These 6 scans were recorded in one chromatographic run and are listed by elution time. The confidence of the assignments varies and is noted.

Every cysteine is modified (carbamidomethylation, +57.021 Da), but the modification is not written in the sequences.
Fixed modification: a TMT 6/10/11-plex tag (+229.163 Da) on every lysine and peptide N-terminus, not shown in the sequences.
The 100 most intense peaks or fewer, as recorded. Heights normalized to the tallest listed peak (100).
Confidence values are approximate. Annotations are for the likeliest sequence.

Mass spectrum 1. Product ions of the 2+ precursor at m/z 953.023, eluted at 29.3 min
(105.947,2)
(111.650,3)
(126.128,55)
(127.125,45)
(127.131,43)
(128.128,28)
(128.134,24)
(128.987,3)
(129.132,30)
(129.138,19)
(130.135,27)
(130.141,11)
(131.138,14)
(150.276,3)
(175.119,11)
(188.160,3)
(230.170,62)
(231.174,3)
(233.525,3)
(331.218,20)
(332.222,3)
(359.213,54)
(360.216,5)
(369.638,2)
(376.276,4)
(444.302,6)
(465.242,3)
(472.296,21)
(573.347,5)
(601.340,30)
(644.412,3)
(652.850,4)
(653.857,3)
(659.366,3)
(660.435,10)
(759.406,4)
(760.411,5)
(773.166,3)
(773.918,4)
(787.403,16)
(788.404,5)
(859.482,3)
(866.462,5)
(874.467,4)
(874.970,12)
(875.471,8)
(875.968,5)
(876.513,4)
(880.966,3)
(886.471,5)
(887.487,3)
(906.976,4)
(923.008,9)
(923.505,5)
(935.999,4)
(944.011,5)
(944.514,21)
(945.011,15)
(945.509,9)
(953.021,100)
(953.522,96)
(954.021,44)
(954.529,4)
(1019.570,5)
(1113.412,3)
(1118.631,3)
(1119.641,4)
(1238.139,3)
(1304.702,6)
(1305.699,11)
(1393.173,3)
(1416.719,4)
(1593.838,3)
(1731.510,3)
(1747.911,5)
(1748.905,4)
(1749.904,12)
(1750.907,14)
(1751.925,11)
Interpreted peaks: prec++ (953.021), prec++ M+1 (953.522), intact tag (230.170), reporter (126.128), b1+ (359.213), reporter (127.125), prec++ M+2 (954.021), reporter (127.131), reporter (129.132), b3+ (601.340), reporter (128.128), reporter (130.135), reporter (128.134), prec-NH3++ (944.514), b2+ (472.296), a1+ (331.218), reporter (129.138), b5+ (787.403), prec-NH3++ M+1 (945.011), reporter (131.138), reporter (130.141), y1+ (175.119), y3+ (660.435), prec-NH3++ M+2 (945.509), a2+ (444.302), y9+ (1304.702), b5+ M+1 (788.404), b6+ (886.471), b1+ M+1 (360.216), prec-H2O++ (944.011), a3+ (573.347), y6+ (1019.570), prec++ M+3 (954.529), y5+ (876.513), y10-NH3+ (1416.719), y9++ (652.850), y11++ (773.918), a5+ (759.406), y7+ M+1 (1119.641), intact tag M+1 (231.174), y5-NH3+ (859.482), a1+ M+1 (332.222), y7+ (1118.631)
Ranking:
1. ELEGEVE[+14.0157]SEQKR (90%)
Calculated monoisotopic mass: 1904.0257 Da | Explained intensity: 83%

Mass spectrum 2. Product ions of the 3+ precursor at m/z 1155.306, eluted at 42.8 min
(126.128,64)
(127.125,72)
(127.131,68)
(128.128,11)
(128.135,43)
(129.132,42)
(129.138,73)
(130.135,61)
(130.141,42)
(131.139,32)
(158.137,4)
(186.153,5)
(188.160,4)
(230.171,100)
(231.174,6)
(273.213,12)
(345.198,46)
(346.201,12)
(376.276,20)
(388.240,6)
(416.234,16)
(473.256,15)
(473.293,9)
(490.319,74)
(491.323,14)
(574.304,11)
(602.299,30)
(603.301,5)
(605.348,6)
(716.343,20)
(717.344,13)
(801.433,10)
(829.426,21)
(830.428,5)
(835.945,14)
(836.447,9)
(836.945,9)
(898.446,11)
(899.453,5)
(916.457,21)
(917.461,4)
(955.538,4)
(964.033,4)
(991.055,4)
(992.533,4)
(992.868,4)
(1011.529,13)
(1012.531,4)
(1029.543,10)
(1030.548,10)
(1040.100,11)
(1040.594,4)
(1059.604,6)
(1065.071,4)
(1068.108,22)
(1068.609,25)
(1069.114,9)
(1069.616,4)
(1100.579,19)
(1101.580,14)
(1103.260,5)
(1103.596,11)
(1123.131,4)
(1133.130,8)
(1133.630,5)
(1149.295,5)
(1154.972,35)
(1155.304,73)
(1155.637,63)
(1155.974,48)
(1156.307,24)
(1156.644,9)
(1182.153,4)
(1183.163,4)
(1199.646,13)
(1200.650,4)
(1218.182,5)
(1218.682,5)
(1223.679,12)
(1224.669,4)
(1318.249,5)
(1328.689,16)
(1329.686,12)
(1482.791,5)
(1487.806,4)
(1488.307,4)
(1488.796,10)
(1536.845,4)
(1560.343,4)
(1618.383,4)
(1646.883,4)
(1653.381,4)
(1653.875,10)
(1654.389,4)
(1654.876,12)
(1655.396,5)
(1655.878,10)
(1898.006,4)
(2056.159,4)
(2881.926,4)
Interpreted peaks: intact tag (230.171), y2+ (490.319), reporter (129.138), prec+++ M+1 (1155.304), reporter (127.125), reporter (127.131), reporter (126.128), prec+++ M+2 (1155.637), reporter (130.135), prec+++ M+3 (1155.974), b1+ (345.198), reporter (128.135), reporter (129.132), reporter (130.141), prec+++ (1154.972), reporter (131.139), b4+ (602.299), y13++ M+1 (1068.609), y13++ (1068.108), b7+ (829.426), b8+ (916.457), y1+ (376.276), b6+ (716.343), b10+ (1100.579), b12+ (1328.689), b2+ (416.234), b3+ (473.256), y2+ M+1 (491.323), b10+ M+1 (1101.580), b6+ M+1 (717.344), b11+ (1199.646), b9-H2O+ (1011.529), y6+ (1223.679), b12+ M+1 (1329.686), b1+ M+1 (346.201), b8-H2O+ (898.446), a4+ (574.304), reporter (128.128), b9+ M+1 (1030.548), a7+ (801.433), b9+ (1029.543), y13++ M+2 (1069.114), y2-NH3+ (473.293), y3+ (605.348), y13-NH3++ (1059.604), a2+ (388.240), intact tag M+1 (231.174), b8-H2O+ M+1 (899.453), b7+ M+1 (830.428), b4+ M+1 (603.301), prec-NH3+++ (1149.295), y9+ (1536.845), y15++ (1182.153), b16++ (964.033), y13++ M+3 (1069.616), b8+ M+1 (917.461), b11+ M+1 (1200.650), b9-H2O+ M+1 (1012.531)
Ranking:
1. DAGEGGLSLAVEGPSKAEITCKDNK isolated at M+1 (99%)
Calculated monoisotopic mass: 3461.8847 Da | Explained intensity: 84%

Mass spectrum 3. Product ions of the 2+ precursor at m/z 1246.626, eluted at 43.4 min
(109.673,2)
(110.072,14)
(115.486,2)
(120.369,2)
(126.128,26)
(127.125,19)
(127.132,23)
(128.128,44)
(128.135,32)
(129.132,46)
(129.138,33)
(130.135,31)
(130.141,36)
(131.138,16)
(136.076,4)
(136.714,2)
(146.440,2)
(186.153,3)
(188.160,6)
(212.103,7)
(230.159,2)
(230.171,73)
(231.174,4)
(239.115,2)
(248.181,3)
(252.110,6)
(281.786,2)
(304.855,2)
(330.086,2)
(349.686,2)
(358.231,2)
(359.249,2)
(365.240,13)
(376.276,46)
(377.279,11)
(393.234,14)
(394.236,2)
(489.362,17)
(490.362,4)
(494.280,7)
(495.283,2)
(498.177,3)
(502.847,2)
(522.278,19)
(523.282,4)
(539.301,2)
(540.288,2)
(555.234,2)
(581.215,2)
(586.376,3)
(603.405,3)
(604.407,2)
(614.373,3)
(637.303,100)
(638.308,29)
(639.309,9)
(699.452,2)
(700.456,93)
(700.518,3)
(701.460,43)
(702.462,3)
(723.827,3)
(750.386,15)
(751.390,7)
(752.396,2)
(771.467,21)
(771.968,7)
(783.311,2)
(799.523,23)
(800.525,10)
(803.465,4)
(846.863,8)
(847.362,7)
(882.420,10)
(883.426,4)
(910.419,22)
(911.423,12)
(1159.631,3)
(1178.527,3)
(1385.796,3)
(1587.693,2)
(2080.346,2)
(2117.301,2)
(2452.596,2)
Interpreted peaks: b3+ (637.303), y4+ (700.456), intact tag (230.171), y1+ (376.276), reporter (129.132), reporter (128.128), y4+ M+1 (701.460), reporter (130.141), reporter (129.138), reporter (128.135), reporter (130.135), b3+ M+1 (638.308), reporter (126.128), y5+ (799.523), reporter (127.132), b5+ (910.419), reporter (127.125), b2+ (522.278), y2+ (489.362), reporter (131.138), b4+ (750.386), b1+ (393.234), imm H (110.072), a1+ (365.240), b5+ M+1 (911.423), y1+ M+1 (377.279), a5+ (882.420), y5+ M+1 (800.525), b3+ M+2 (639.309), b12++ (846.863), a2+ (494.280), b4+ M+1 (751.390), b12++ M+1 (847.362), internal PN (212.103), internal HN (252.110), intact tag M+1 (231.174), a5+ M+1 (883.426), y2+ M+1 (490.362), b2+ M+1 (523.282), imm Y (136.076), y3-NH3+ (586.376), y4+ M+2 (702.462), internal HNMD (498.177), y3+ (603.405), b10++ (723.827), y8+ (1159.631), b1+ M+1 (394.236), a2+ M+1 (495.283), internal TH (239.115), y3+ M+1 (604.407), b4+ M+2 (752.396), y1-NH3+ (359.249)
Ranking:
1. YEDICPSTHNMDVPNIK isolated at M+1 (99%)
Calculated monoisotopic mass: 2490.2289 Da | Explained intensity: 91%

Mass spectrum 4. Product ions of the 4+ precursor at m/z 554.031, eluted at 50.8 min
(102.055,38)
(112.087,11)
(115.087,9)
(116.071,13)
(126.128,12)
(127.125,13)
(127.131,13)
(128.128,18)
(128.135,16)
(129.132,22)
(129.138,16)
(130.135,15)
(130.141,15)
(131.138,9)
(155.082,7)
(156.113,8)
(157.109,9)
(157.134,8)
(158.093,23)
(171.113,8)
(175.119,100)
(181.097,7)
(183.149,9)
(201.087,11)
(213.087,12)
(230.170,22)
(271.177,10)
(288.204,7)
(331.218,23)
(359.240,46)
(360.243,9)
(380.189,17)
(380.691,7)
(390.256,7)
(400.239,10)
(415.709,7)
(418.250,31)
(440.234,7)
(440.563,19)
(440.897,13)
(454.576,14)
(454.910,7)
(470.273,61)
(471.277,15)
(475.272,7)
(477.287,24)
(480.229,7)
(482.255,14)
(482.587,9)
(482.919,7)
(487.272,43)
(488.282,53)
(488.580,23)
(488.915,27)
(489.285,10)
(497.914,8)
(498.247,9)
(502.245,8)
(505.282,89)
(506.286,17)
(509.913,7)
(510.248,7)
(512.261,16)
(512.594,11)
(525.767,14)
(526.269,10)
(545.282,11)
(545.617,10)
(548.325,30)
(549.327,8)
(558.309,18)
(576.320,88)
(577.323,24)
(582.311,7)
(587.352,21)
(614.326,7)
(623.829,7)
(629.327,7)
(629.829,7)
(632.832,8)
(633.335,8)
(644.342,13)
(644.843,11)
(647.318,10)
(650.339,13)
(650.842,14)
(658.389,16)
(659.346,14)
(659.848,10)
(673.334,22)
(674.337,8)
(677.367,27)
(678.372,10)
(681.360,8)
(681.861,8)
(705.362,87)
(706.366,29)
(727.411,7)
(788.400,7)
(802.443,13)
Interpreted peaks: none
Ranking: none found

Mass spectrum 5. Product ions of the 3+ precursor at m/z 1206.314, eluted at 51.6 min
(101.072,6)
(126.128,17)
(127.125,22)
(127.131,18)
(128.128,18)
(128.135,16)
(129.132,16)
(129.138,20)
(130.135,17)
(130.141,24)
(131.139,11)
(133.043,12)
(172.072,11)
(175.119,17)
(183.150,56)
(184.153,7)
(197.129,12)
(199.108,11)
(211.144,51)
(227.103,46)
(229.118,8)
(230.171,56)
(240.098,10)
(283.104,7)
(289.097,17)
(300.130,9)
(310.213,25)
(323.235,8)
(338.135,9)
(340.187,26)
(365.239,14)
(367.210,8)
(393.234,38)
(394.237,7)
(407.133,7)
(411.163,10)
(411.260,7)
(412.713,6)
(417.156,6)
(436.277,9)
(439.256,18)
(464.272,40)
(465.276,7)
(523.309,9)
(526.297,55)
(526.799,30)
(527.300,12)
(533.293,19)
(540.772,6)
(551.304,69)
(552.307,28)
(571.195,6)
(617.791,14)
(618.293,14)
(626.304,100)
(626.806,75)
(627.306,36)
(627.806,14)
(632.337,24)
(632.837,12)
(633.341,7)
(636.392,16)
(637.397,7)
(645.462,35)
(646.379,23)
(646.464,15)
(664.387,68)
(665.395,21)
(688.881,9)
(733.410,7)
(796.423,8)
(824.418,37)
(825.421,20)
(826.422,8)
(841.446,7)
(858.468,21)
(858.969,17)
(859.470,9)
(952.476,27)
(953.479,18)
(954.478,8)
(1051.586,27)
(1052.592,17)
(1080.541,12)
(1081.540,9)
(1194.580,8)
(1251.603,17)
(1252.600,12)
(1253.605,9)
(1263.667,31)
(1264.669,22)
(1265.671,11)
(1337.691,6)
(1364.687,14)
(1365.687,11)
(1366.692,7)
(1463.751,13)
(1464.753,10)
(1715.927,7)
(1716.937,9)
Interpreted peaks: b3+ (551.304), b4+ (664.387), internal PI-CO (183.150), intact tag (230.171), y7++ (526.297), internal PI (211.144), internal EP (227.103), b2+ (464.272), b1+ (393.234), b5+ (824.418), y3+ (645.462), y9+ (1263.667), y7++ M+1 (526.799), b3+ M+1 (552.307), b6+ (952.476), y7+ (1051.586), internal PEI (340.187), internal IVP (310.213), y9++ (632.337), reporter (130.141), b4-H2O+ (646.379), y9+ M+1 (1264.669), reporter (127.125), y13++ (858.468), b4+ M+1 (665.395), reporter (129.138), b5+ M+1 (825.421), b3-H2O+ (533.293), reporter (127.131), reporter (128.128), b6+ M+1 (953.479), internal PIVE (439.256), y1+ (175.119), internal CQ (289.097), reporter (126.128), b9+ (1251.603), y7+ M+1 (1052.592), reporter (130.135), y13++ M+1 (858.969), a4+ (636.392), reporter (129.132), reporter (128.135), y3+ M+1 (646.464), a1+ (365.239), b10+ (1364.687), b11+ (1463.751), y9++ M+1 (632.837), b7+ (1080.541), imm C(cam) (133.043), y7++ M+2 (527.300), b9+ M+1 (1252.600), internal VP (197.129), reporter (131.139), y9+ M+2 (1265.671), internal NG (172.072), b10+ M+1 (1365.687), internal EP-CO (199.108), b11+ M+1 (1464.753), b7+ M+1 (1081.540), y13++ M+2 (859.470), a2+ (436.277), y13+ M+1 (1716.937), internal QNG (300.130), y10++ (688.881), a3+ (523.309), b9+ M+2 (1253.605), b6+ M+2 (954.478), a5+ (796.423), y3++ (323.235), b5+ M+2 (826.422), b8+ (1194.580), internal VE (229.118), internal PI-CO M+1 (184.153), y9++ M+2 (633.341), b10+ M+2 (1366.692), y13+ (1715.927), internal DGD[-18.0106]H (407.133), b2+ M+1 (465.276), b1+ M+1 (394.237), a4+ M+1 (637.397), internal CQQ (417.156), imm Q (101.072)
Ranking:
1. YASICQQNGIVPIVEPEILPDGD[-18.0106]HDLKR (45%)
2. YASICQQNGIVPIVEPEILPDGDHD[-18.0106]LKR (45%)
Localization is not certain.

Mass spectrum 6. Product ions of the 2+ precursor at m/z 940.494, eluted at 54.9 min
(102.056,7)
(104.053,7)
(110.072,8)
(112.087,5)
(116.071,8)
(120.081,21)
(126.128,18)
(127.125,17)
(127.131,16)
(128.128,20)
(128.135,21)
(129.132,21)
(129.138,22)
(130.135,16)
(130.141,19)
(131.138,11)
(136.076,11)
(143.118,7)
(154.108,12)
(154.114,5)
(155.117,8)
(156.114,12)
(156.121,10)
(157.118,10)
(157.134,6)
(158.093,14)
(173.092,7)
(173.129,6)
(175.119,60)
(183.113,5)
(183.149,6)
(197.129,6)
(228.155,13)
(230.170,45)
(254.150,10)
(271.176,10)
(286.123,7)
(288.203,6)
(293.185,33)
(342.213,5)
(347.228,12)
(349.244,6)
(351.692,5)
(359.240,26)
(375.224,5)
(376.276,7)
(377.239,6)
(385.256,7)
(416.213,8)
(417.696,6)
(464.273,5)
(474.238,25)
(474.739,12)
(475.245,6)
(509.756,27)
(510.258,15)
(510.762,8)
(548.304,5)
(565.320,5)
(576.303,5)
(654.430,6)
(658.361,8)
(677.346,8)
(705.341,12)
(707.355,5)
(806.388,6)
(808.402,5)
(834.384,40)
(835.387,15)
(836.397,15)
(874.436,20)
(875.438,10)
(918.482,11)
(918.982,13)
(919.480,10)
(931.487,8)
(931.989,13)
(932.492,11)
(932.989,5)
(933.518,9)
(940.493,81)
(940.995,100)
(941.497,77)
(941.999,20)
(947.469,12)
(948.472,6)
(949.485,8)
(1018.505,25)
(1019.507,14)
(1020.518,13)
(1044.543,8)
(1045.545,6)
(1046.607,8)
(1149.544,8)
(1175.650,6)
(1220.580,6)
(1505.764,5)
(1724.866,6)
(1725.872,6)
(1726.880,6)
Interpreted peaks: none
Ranking: unassigned

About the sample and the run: Taxon: Mus musculus. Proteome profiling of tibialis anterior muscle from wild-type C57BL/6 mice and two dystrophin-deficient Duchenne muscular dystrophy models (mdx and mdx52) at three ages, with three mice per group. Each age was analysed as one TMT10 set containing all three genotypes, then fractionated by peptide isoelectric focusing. Experimental condition: strain: C57BL/6 background; material: tibialis anterior muscle; health: mixed: healthy and Duchenne muscular dystrophy models; multiplexed genotypes: wild type, mdx, mdx52 (3 mice each); fraction: IEF fraction 47. The digest was prepared with trypsin. Mass spectrometer: Q Exactive. Fragmentation method: HCD.